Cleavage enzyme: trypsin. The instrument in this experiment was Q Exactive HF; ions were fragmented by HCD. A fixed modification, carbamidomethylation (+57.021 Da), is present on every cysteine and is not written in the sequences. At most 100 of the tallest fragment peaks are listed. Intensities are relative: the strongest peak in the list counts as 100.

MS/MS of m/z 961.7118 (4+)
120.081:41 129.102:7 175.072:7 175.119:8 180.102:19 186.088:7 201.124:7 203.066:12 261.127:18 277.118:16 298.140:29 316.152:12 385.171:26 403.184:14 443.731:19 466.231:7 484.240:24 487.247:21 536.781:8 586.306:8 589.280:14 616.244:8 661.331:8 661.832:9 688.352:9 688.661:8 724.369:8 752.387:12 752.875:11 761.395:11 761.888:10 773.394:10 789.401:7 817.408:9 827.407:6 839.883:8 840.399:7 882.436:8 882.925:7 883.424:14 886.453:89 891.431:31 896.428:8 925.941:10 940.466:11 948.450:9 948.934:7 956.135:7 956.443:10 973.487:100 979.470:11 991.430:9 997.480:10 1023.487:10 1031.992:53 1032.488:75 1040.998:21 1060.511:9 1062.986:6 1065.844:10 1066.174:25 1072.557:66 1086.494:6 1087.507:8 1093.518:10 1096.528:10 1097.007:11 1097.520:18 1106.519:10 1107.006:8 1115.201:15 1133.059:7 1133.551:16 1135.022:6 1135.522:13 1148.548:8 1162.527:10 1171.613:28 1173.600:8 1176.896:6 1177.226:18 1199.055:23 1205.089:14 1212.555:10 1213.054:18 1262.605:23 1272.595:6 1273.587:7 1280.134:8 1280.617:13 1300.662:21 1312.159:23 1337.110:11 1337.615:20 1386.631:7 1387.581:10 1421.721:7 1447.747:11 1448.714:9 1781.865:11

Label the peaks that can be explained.
175.119 (y1 +R), 589.280 (y4 +NHY), 688.352 (y5 +V), 789.401 (y6 +T), 886.453 (y7 +P), 443.731 (y7++), 973.487 (y8 +S), 487.247 (y8++), 1072.557 (y9 +V), 536.781 (y9++), 1171.613 (y10 +V), 586.306 (y10++), 1300.662 (y11 +E), 1447.747 (y12 +F), 724.369 (y12++), 882.436 (y15++ +MGQ), 925.941 (y16++ +S), 1031.992 (y18++ +PD), 1096.528 (y19++ +E), 1212.555 (y21++ +TM), 1065.844 (y28+++), 1176.896 (y31+++ +SVF), 882.925 (y31++++), 203.066 (b2 +DS), 316.152 (b3 +I), 403.184 (b4 +S), 883.424 (b8), 661.331 (b12++), 761.395 (b14++ +VT), 1781.865 (b16 +ME), 891.431 (b16++), 997.480 (b18++ +PD), 1040.998 (b19++ +S), 1106.519 (b20++ +M), 1135.022 (b21++ +G), 1199.055 (b22++ +Q), 1272.595 (b23++ +F), 1337.110 (b24++ +E), 1386.631 (b25++ +V), 956.443 (y8-NH3), 1023.487 (y18-NH3++), 1087.507 (y19-H2O++), 298.140 (b3-H2O), 385.171 (b4-H2O), 484.240 (b5-H2O), 752.387 (b14-H2O++), 1097.520 (b20-H2O++), 175.072 (a2), 186.088 (int. GQ), 201.124 (int. SI), 277.118 (int. FE), 616.244 (int. PDSMGQ), 120.081 (F immonium), 661.832 (b12++ 13C), 1032.488 (y18++ 13C), 1066.174 (y28+++ 13C), 1135.522 (b21++ 13C), 1177.226 (y31+++ 13C), 1213.054 (y21++ 13C), 1337.615 (b24++ 13C)

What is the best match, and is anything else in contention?
DSISVFPHISHTVTMEPDSMGQFEVVSPTVNHYR - almost certain